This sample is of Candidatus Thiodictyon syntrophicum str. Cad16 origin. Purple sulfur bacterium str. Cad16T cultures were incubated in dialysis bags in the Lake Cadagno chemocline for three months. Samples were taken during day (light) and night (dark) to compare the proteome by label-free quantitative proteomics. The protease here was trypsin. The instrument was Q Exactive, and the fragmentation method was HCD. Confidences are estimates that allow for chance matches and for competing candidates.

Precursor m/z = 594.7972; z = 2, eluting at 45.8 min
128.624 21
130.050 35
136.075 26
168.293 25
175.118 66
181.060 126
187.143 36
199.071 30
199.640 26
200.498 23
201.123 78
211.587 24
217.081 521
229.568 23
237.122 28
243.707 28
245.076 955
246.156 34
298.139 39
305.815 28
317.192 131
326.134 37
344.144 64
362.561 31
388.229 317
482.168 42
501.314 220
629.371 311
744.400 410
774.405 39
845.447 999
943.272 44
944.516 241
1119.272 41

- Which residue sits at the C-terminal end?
  The residue is arginine (R).

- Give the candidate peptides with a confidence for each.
  DEVTDQLAAAR (prob. 99%)

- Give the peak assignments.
  175.118 y1; 246.156 y2; 317.192 y3; 388.229 y4; 501.314 y5; 629.371 y6; 744.400 y7; 845.447 y8; 944.516 y9; 245.076 b2; 344.144 b3; 326.134 b3-H2O; 217.081 a2; 201.123 internal VT

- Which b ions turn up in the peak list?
  b2 and b3.